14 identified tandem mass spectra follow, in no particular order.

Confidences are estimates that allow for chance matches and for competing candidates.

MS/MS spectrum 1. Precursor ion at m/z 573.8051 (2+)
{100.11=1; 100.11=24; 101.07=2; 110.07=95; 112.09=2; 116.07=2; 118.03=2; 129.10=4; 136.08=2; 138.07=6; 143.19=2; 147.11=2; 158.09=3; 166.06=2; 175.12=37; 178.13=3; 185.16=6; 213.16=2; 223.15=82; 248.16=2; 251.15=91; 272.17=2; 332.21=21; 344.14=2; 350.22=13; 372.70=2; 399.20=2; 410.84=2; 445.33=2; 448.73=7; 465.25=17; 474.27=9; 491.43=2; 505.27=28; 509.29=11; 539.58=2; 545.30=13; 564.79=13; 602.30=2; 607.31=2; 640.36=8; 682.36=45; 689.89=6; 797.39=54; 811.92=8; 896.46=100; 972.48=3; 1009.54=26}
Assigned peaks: {"y1 +R": 175.12, "y4 +AID": 474.27, "y5 +A": 545.30, "y6 +H": 682.36, "y7 +D": 797.39, "y7(2+)": 399.20, "y8 +V": 896.46, "y8(2+)": 448.73, "y9 +L": 1009.54, "y9(2+)": 505.27, "b2 +HL": 251.15, "b3 +V": 350.22, "b4 +D": 465.25, "b5 +H": 602.30, "b7(2+) +AA": 372.70, "b9 +ID": 972.48, "y1-NH3": 158.09, "b3-H2O": 332.21, "a2": 223.15, "precursor-H2O(2+)": 564.79, "int(LV-CO)": 185.16, "int(LV)": 213.16, "immonium H": 110.07, "immonium R-NH3": 112.09}
Possible peptides:
#1 HLVDHAAIDR (confidence 0.99)

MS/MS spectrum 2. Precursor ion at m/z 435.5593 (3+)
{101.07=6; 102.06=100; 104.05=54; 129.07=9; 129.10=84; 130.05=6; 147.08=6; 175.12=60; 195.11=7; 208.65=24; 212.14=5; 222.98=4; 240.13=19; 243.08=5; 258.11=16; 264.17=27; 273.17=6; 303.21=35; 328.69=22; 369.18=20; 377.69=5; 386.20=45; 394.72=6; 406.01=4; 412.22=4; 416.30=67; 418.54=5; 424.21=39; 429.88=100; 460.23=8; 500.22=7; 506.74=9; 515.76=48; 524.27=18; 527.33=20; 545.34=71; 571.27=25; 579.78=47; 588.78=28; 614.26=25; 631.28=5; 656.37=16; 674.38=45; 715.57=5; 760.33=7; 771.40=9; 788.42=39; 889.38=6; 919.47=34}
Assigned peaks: {"y1 +R": 175.12, "y2 +K": 303.21, "y3 +L": 416.30, "y3(2+)": 208.65, "y4 +E": 545.34, "y4(2+)": 273.17, "y5 +E": 674.38, "y6 +N": 788.42, "y6(2+)": 394.72, "y7 +M": 919.47, "y7(2+)": 460.23, "y8(2+) +Q": 524.27, "y9(2+) +E": 588.78, "b3 +KEQ": 386.20, "b5 +MN": 631.28, "b6 +E": 760.33, "b7 +E": 889.38, "y4-H2O": 527.33, "y4-H2O(2+)": 264.17, "y5-H2O": 656.37, "y5-H2O(2+)": 328.69, "y6-NH3": 771.40, "y8-NH3(2+)": 515.76, "y9-H2O(2+)": 579.78, "b2-H2O": 240.13, "b3-NH3": 369.18, "b4-NH3": 500.22, "b5-NH3": 614.26, "precursor-NH3(3+)": 429.88, "int(EQ)": 258.11, "immonium Q": 101.07, "immonium E": 102.06, "immonium M": 104.05}
Possible peptides:
#1 KEQMNEELKR (confidence 0.99)

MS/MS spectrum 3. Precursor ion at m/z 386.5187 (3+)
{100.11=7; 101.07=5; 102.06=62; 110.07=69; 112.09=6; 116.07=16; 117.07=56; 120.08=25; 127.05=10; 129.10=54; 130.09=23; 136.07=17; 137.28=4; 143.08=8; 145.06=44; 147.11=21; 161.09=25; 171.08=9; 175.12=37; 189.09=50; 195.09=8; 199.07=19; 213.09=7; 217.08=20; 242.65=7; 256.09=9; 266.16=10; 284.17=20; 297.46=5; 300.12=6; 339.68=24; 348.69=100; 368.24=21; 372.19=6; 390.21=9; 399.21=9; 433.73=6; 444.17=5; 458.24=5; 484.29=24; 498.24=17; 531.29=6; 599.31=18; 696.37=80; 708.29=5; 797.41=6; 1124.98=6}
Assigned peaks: {"y1 +K": 147.11, "y2 +H": 284.17, "y4 +SL": 484.29, "y4(2+)": 242.65, "y5 +D": 599.31, "y6 +P": 696.37, "y6(2+)": 348.69, "y7 +T": 797.41, "y7(2+)": 399.21, "b2 +GS": 145.06, "y1-H2O": 129.10, "y1-NH3": 130.09, "y2-H2O": 266.16, "y6-H2O(2+)": 339.68, "y7-H2O(2+)": 390.21, "y9-H2O(2+)": 498.24, "b2-H2O": 127.05, "b3-H2O": 256.09, "b5-H2O": 444.17, "a2": 117.07, "int(ST-CO)": 161.09, "int(ST-H2O)": 171.08, "int(ST)": 189.09, "int(SE-H2O)": 199.07, "int(PD)": 213.09, "int(SE)": 217.08, "int(PDS)": 300.12, "immonium E": 102.06, "immonium H": 110.07}
Possible peptides:
#1 GSESTPDSLHK (confidence 0.99)

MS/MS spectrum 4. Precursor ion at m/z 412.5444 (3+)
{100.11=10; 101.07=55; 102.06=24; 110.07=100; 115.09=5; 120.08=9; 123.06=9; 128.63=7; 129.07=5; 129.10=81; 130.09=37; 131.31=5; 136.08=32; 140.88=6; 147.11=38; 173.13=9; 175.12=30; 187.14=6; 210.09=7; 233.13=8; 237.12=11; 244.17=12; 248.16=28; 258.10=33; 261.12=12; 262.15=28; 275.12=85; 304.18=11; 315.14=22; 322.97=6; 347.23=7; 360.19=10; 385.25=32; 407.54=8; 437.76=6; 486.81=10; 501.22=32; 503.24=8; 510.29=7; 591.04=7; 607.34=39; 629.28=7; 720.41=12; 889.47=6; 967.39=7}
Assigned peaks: {"y1 +K": 147.11, "y2 +T": 248.16, "y3 +V": 347.23, "y4 +Y": 510.29, "y5 +P": 607.34, "y5(2+)": 304.18, "b2 +HH": 275.12, "b4 +PE": 501.22, "b5 +Q": 629.28, "b5(2+)": 315.14, "y1-H2O": 129.10, "y1-NH3": 130.09, "int(PY-CO)": 233.13, "int(PY)": 261.12, "int(PYV)": 360.19, "immonium Q": 101.07, "immonium E": 102.06, "immonium H": 110.07, "immonium Y": 136.08}
Possible peptides:
#1 HHPEQPYVTK (confidence 0.99)

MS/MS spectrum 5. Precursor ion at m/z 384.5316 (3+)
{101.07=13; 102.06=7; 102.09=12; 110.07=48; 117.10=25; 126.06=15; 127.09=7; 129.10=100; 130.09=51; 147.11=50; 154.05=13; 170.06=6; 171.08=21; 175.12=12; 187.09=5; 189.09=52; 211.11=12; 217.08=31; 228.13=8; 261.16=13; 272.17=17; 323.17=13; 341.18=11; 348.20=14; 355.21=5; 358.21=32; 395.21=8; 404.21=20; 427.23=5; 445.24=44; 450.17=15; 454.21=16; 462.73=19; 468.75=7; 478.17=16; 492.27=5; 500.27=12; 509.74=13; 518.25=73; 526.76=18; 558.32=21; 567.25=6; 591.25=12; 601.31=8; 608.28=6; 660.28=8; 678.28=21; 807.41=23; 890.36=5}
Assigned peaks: {"y1 +K": 147.11, "y2 +N": 261.16, "y3 +P": 358.21, "y4 +S": 445.24, "y5 +L": 558.32, "y6(2+) +H": 348.20, "y8(2+) +DN": 462.73, "y9(2+) +Q": 526.76, "b2 +VQ": 228.13, "y1-H2O": 129.10, "y1-NH3": 130.09, "y3-NH3": 341.18, "y4-H2O": 427.23, "y8-NH3(2+)": 454.21, "y9-NH3(2+)": 518.25, "b2-NH3": 211.11, "immonium Q": 101.07, "immonium H": 110.07}
Possible peptides:
#1 VQDNHLSPNK (confidence 0.99)

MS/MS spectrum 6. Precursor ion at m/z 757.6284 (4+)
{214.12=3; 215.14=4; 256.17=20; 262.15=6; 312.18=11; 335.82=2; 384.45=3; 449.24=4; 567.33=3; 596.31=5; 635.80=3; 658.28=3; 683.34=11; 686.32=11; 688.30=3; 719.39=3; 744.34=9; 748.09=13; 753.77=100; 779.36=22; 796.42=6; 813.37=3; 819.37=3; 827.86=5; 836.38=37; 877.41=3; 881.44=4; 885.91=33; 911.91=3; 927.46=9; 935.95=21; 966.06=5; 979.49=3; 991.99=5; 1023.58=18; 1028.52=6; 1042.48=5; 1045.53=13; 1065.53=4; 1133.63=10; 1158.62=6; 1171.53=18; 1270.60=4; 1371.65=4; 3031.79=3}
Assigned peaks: {"y2 +HR": 312.18, "y3 +H": 449.24, "y4 +F": 596.31, "y5 +S": 683.34, "y6 +L": 796.42, "y7 +M": 927.46, "y8 +D": 1042.48, "y9 +E": 1171.53, "y10 +V": 1270.60, "y10(2+)": 635.80, "y11 +T": 1371.65, "y11(2+)": 686.32, "y13(2+) +AD": 779.36, "y14(2+) +N": 836.38, "y15(2+) +V": 885.91, "y17(2+) +LV": 991.99, "y18(2+) +F": 1065.53, "b3 +ALA": 256.17, "b11": 1045.53, "b12 +L": 1158.62, "y14-NH3(2+)": 827.86, "y15-NH3(2+)": 877.41, "b10-NH3": 881.44, "b11-NH3": 1028.52, "int(VN)": 214.12}
Possible peptides:
#1 ALAVGLNDGSFLVVNADTVEDMLSFHHR (confidence 0.99)

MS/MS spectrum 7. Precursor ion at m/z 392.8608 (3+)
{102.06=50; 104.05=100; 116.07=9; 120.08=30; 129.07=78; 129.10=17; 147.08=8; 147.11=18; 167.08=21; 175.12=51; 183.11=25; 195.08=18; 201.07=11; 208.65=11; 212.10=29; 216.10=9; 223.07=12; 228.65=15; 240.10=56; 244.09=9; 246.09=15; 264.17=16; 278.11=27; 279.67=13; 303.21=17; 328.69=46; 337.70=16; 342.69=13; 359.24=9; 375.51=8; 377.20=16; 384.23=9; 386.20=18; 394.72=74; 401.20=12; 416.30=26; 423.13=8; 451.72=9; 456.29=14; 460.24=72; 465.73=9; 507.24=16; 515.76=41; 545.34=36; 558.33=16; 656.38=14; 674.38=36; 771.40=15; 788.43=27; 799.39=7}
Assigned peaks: {"y1 +R": 175.12, "y2 +K": 303.21, "y3 +L": 416.30, "y3(2+)": 208.65, "y4 +E": 545.34, "y5 +E": 674.38, "y5(2+)": 337.70, "y6 +N": 788.43, "y6(2+)": 394.72, "y7(2+) +M": 460.24, "y4-H2O(2+)": 264.17, "y5-H2O": 656.38, "y5-H2O(2+)": 328.69, "y6-NH3": 771.40, "y6-NH3(2+)": 386.20, "y7-NH3(2+)": 451.72, "y8-NH3(2+)": 515.76, "b2-H2O": 240.10, "a1": 102.06, "int(NE-CO)": 216.10, "int(NE)": 244.09, "int(MN)": 246.09, "immonium M": 104.05}
Possible peptides:
#1 EQMNEELKR (confidence 0.99)

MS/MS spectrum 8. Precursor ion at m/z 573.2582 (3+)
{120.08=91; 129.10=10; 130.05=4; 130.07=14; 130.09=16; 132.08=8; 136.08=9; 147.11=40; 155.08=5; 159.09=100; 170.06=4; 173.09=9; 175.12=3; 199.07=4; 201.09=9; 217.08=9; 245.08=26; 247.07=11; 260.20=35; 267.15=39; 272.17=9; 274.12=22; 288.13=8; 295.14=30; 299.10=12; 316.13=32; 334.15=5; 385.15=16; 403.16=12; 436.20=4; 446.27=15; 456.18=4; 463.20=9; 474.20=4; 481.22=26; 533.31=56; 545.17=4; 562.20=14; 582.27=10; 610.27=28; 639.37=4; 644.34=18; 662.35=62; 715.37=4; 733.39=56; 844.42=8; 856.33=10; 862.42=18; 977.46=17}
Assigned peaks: {"y1 +K": 147.11, "y2 +I": 260.20, "y3 +W": 446.27, "y4 +S": 533.31, "y5 +E": 662.35, "y6 +A": 733.39, "y7 +E": 862.42, "y8 +D": 977.46, "b2 +FF": 295.14, "b3 +W": 481.22, "b4 +E": 610.27, "b6 +MD": 856.33, "y1-H2O": 129.10, "y1-NH3": 130.09, "y5-H2O": 644.34, "y6-H2O": 715.37, "y7-H2O": 844.42, "a2": 267.15, "a4": 582.27, "int(EA-CO)": 173.09, "int(ES-H2O)": 199.07, "int(EA)": 201.09, "int(ES)": 217.08, "int(DE)": 245.08, "int(MD)": 247.07, "int(SW)": 274.12, "int(WE-CO)": 288.13, "int(WE)": 316.13, "int(FW)": 334.15, "int(ESW-H2O)": 385.15, "int(ESW)": 403.16, "int(FWE)": 463.20, "int(AESW)": 474.20, "int(WEMD)": 562.20, "immonium F": 120.08, "immonium W": 159.09}
Possible peptides:
#1 FFWEMDEAESWIK (confidence 0.99)

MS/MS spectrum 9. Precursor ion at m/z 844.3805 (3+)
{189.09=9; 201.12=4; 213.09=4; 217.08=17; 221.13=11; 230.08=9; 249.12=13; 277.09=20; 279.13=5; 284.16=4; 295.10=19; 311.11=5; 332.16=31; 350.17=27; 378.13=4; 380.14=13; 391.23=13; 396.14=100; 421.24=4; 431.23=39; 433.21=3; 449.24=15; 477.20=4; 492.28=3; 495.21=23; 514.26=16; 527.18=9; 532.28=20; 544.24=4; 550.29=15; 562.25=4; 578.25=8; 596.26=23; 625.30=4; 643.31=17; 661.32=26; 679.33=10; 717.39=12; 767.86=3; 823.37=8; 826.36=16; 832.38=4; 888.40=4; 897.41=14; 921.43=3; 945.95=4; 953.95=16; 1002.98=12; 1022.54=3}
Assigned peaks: {"y3 +PFK": 391.23, "y4 +T": 492.28, "y6 +PQ": 717.39, "y9 +SAF": 1022.54, "y14(2+)": 767.86, "y15(2+) +E": 832.38, "y18(2+) +VIE": 1002.98, "b2 +SE": 217.08, "b3 +Y": 380.14, "b4 +M[Oxidation]": 527.18, "y15-H2O(2+)": 823.37, "b5-CH4SO": 562.25, "a2": 189.09}
Possible peptides:
#1 SEYM[Oxidation]VIEEGGM[Oxidation]NHSAFPQTPFK (confidence 0.90)

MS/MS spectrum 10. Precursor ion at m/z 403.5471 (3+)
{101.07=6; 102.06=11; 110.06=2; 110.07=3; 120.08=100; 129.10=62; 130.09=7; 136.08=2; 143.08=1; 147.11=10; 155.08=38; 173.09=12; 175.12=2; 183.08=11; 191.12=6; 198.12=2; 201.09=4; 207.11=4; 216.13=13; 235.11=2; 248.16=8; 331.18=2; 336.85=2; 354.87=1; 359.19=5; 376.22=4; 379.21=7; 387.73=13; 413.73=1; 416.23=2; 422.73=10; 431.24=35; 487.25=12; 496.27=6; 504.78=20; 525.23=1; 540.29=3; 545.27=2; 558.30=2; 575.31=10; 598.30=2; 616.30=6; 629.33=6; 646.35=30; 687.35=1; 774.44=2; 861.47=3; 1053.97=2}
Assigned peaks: {"y1 +K": 147.11, "y2 +T": 248.16, "y3 +Q": 376.22, "y5 +AQ": 575.31, "y6 +A": 646.35, "y7 +K": 774.44, "y7(2+)": 387.73, "y8 +S": 861.47, "y8(2+)": 431.24, "y9(2+) +F": 504.78, "y9(3+)": 336.85, "y10(2+) +A": 540.29, "b2 +EA": 201.09, "y1-H2O": 129.10, "y1-NH3": 130.09, "y3-NH3": 359.19, "y4-NH3": 487.25, "y5-NH3": 558.30, "y6-NH3": 629.33, "y7-NH3(2+)": 379.21, "y8-NH3(2+)": 422.73, "y9-NH3(2+)": 496.27, "b2-H2O": 183.08, "b5-H2O": 545.27, "b6-H2O": 616.30, "b7-H2O": 687.35, "a1": 102.06, "a2": 173.09, "int(AA)": 143.08, "int(SK-H2O)": 198.12, "int(FS-CO)": 207.11, "int(SK)": 216.13, "int(FS)": 235.11, "immonium Q": 101.07, "immonium F": 120.08}
Possible peptides:
#1 EAFSKAAQQTK (confidence 0.99)

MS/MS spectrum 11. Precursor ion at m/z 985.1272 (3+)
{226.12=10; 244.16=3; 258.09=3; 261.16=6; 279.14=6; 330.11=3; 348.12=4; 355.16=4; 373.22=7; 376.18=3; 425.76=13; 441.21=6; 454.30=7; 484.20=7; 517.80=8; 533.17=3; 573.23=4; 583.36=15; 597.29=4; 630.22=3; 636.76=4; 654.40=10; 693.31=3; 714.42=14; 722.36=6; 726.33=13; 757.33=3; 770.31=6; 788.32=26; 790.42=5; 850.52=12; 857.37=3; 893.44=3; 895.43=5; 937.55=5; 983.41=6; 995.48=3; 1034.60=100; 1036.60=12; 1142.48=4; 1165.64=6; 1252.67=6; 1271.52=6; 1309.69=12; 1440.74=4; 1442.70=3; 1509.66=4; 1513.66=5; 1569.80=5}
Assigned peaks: {"y3 +PTR": 373.22, "y5 +PL": 583.36, "y6 +A": 654.40, "y8 +PV": 850.52, "y8(2+)": 425.76, "y9 +S": 937.55, "y10 +P": 1034.60, "y10(2+)": 517.80, "y11 +M": 1165.64, "y12 +S": 1252.67, "y13 +G": 1309.69, "y14 +M": 1440.74, "b3 +EM[Oxidation]A": 348.12, "b5 +PQ": 573.23, "b7 +SQ": 788.32, "b10 +PQE": 1142.48, "b11 +E": 1271.52, "b13 +LE": 1513.66, "b3-H2O": 330.11, "b7-H2O": 770.31, "int(PQ)": 226.12, "int(PQE)": 355.16, "int(PQSQ)": 441.21, "int(PQEE)": 484.20, "int(PQEEL)": 597.29, "int(PQEELE)": 726.33}
Possible peptides:
#1 EM[Oxidation]APQSQPQEELEMGSMPSPVAPLPTR (confidence 0.99)

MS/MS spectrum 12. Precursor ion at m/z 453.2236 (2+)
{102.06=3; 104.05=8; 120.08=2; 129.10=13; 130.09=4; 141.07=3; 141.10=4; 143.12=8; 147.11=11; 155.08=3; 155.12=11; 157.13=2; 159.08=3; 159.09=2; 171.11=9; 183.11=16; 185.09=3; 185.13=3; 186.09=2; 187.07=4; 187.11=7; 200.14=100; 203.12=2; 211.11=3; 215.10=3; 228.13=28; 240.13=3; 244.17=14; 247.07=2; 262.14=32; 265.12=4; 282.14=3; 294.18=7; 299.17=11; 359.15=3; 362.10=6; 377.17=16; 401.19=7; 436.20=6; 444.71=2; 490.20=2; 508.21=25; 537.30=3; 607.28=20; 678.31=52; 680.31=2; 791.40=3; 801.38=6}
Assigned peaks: {"y1 +K": 147.11, "y2 +D": 262.14, "y3 +D": 377.17, "y4 +M": 508.21, "y5 +V": 607.28, "y6 +A": 678.31, "y7 +L": 791.40, "b2 +NL": 228.13, "b3 +A": 299.17, "y1-H2O": 129.10, "y1-NH3": 130.09, "y3-H2O": 359.15, "y4-H2O": 490.20, "b2-NH3": 211.11, "b3-NH3": 282.14, "a2": 200.14, "precursor-NH3(2+)": 444.71, "int(AV-CO)": 143.12, "int(LA-CO)": 157.13, "int(AV)": 171.11, "int(LA)": 185.13, "int(MD)": 247.07, "int(MDD)": 362.10, "immonium M": 104.05}
Possible peptides:
#1 NLAVMDDK (confidence 0.99)

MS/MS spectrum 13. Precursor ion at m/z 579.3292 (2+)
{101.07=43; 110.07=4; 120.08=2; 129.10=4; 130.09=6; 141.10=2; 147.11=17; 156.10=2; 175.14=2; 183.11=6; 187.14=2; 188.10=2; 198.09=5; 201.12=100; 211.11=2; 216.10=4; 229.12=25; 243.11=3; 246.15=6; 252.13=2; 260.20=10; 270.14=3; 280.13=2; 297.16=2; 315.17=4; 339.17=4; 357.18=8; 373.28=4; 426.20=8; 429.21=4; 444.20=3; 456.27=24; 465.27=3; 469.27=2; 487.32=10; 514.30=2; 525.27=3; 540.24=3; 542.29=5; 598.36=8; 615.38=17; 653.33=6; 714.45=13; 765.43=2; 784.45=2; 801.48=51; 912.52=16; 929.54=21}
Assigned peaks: {"y1 +K": 147.11, "y2 +L": 260.20, "y3 +L": 373.28, "y4 +N": 487.32, "y5 +Q": 615.38, "y6 +V": 714.45, "y7 +S": 801.48, "y8 +Q": 929.54, "y8(2+)": 465.27, "b2 +DL": 229.12, "b3 +Q": 357.18, "b4 +S": 444.20, "y1-H2O": 129.10, "y1-NH3": 130.09, "y5-NH3": 598.36, "y7-NH3": 784.45, "y8-NH3": 912.52, "y8-H2O(2+)": 456.27, "b2-H2O": 211.11, "b3-H2O": 339.17, "b4-H2O": 426.20, "b5-H2O": 525.27, "b6-H2O": 653.33, "a2": 201.12, "int(QS-CO)": 188.10, "int(QS-H2O)": 198.09, "int(QS)": 216.10, "int(QN)": 243.11, "int(QSV-H2O)": 297.16, "int(QSV)": 315.17, "int(SVQN)": 429.21, "int(QNLL)": 469.27, "immonium Q": 101.07}
Possible peptides:
#1 DLQSVQNLLK (confidence 0.99)

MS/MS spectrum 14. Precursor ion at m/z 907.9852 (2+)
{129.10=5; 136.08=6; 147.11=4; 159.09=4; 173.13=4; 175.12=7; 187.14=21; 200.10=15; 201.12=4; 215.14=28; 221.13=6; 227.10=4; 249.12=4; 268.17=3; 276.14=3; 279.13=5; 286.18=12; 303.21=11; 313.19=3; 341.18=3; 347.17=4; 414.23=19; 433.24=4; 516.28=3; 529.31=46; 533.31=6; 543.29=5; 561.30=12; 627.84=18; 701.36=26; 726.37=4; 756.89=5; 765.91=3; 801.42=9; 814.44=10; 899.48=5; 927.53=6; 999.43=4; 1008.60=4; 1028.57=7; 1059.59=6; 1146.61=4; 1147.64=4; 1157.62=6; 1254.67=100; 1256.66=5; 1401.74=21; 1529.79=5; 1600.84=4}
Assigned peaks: {"y1 +R": 175.12, "y4 +PEK": 529.31, "y6 +GD": 701.36, "y7 +L": 814.44, "y8 +L": 927.53, "y9 +T": 1028.57, "y10 +E": 1157.62, "y11 +P": 1254.67, "y11(2+)": 627.84, "y12 +F": 1401.74, "y13 +Q": 1529.79, "y14 +A": 1600.84, "b2 +TL": 215.14, "b3 +A": 286.18, "b4 +Q": 414.23, "b5 +F": 561.30, "y13-NH3(2+)": 756.89, "b3-H2O": 268.17, "b5-H2O": 543.29, "a2": 187.14, "a5": 533.31, "precursor-NH3(2+)": 899.48, "int(AQ)": 200.10, "int(PE)": 227.10, "int(QF)": 276.14, "int(LAQ)": 313.19, "int(AQF)": 347.17}
Possible peptides:
#1 TLAQFPETLLGDPEKR (confidence 0.99)

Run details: Source species: Mus musculus. Peptides were generated by digestion with trypsin. MS/MS acquired on Q Exactive.